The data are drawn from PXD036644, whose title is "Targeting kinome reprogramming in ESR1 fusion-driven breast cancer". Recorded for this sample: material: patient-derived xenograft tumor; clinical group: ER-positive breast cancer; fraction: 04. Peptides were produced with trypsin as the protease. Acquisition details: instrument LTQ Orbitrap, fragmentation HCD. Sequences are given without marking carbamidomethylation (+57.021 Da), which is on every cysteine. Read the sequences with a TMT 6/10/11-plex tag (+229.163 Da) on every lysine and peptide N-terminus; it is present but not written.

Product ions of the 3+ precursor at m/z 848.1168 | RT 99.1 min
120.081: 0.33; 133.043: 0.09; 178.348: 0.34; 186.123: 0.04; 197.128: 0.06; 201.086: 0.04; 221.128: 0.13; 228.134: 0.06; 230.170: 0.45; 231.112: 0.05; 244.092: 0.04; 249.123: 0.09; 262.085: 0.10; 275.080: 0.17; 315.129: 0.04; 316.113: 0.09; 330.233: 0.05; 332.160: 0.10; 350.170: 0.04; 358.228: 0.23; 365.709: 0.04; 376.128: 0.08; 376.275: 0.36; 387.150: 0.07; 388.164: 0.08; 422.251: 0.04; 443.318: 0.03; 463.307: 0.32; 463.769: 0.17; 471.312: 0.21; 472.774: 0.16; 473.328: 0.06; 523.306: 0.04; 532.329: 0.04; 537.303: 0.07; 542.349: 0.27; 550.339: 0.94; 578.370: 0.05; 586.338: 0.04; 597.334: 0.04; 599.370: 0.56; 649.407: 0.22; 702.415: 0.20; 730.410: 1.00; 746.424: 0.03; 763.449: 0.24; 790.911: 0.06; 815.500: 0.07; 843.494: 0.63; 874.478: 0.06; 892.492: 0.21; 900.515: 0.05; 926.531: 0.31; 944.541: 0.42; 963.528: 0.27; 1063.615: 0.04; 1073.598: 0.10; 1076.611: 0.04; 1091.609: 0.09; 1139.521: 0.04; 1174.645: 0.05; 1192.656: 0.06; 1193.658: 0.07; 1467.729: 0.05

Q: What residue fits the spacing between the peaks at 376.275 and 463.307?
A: The residue matching the gap of 87.032 is serine (S), residue mass 87.032.

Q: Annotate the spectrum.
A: 730.410 (b5), 550.339 (y3), 843.494 (b6), 599.370 (b4), 230.170 (whole tag), 944.541 (b7), 376.275 (y1), 120.081 (F immonium), 463.307 (y2), 926.531 (b7-H2O), 963.528 (y7), 542.349 (b3), 763.449 (y5), 358.228 (b1), 649.407 (y4), 892.492 (y6), 471.312 (b2), 702.415 (a5), 275.080 (int(CN)), 221.128 (int(TF-CO)), 1073.598 (b8-H2O), 332.160 (int(TFT-H2O)), 262.085 (int(TC)), 249.123 (int(TF)), 133.043 (C(cam) immonium), 1091.609 (b8), 388.164 (int(CNL)), 376.128 (int(TCN)), 815.500 (a6), 1193.658 (b9 iso1), 1192.656 (b9), 874.478 (y6-H2O), 228.134 (int(NL)), 1174.645 (b9-H2O), 330.233 (a1), 231.112 (int(TF-H2O)), 350.170 (int(TFT)), 1076.611 (y8), 1063.615 (a8), 315.129 (int(AEN)), 532.329 (y3-H2O), 201.086 (int(AE)), 244.092 (int(EN)), 443.318 (a2), 746.424 (y5-NH3)

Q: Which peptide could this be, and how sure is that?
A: QLAGMITFTCNLAENVSSK, 99%

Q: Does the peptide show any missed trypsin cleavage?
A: No.

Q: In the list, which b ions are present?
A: b1, b2, b3, b4, b5, b6, b7, b8 and b9.